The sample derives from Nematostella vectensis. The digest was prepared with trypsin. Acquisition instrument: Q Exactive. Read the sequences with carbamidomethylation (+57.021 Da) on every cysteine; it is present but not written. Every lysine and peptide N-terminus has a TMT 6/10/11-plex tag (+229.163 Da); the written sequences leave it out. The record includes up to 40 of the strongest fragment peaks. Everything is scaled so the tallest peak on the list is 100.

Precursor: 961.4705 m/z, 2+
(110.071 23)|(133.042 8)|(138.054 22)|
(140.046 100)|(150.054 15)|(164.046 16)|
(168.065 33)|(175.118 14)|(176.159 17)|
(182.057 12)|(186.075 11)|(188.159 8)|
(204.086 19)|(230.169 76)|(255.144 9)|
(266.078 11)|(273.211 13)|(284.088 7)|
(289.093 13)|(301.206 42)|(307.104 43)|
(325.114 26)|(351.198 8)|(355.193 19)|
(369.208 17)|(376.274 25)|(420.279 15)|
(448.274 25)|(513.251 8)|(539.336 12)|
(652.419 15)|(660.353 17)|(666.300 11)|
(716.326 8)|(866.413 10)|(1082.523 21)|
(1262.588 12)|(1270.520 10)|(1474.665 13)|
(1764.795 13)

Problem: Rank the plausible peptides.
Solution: AFPDGYDCDLYK 99%

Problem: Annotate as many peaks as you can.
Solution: 230.169 [whole tag] | 301.206 [b1+] | 376.274 [y1+] | 448.274 [b2+] | 660.353 [b4+] | 652.419 [y3+] | 420.279 [a2+] | 273.211 [a1+] | 1474.665 [y10+] | 539.336 [y2+] | 1262.588 [y8+] | 1270.520 [b9+] | 133.042 [Imm-C(cam)]

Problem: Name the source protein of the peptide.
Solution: Dynein assembly factor 5, axonemal (NEMVEDRAFT_v1g98098, A7RYN5), residues 560 to 571.

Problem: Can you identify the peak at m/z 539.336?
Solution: m/z 539.336, ion y2+, the last 2 residues (YK), charge 1+.